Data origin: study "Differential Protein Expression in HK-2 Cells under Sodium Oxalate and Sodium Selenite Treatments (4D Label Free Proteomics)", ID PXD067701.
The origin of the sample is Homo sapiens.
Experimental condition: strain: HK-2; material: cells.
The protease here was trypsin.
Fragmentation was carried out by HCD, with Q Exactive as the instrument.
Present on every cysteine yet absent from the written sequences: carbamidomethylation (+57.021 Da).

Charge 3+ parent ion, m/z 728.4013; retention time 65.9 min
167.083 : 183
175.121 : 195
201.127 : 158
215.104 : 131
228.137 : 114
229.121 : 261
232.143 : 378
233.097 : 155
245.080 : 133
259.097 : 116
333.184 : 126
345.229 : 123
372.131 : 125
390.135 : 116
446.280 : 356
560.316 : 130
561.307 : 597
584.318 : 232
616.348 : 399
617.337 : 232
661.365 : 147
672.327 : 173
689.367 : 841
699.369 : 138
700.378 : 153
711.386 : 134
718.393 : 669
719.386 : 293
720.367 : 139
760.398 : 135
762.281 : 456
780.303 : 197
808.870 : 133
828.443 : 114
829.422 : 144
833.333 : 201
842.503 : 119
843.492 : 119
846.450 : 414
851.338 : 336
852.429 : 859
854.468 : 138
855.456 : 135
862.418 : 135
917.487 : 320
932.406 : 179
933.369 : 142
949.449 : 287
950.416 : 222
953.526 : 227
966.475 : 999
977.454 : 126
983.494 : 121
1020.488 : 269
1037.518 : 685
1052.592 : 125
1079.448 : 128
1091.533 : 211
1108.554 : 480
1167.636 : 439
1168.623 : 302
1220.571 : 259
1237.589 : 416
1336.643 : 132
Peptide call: IANVAHTFVVDVAQGTQVTGR - 99%
Mods: none
Explained intensity: 29%
Backbone bonds with an ion: 12 of 20
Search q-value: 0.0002
From protein: Proliferation-associated protein 2G4 (PA2G4, Q9UQ80)
Taxon: Homo sapiens
Order taken from the database: I1-F8, Q17-V18
Fragment ions: 689.37 b7-H2O; 718.39 y7; 1167.64 b11; 846.45 y8; 232.14 y2; 917.49 y9; 584.32 b11++; 953.53 b9; 175.12 y1; 700.38 y7-H2O; 661.37 y6; 829.42 y8-NH3; 854.47 b8; 560.32 y5; 333.18 y3; 1052.59 b10; 828.44 y8-H2O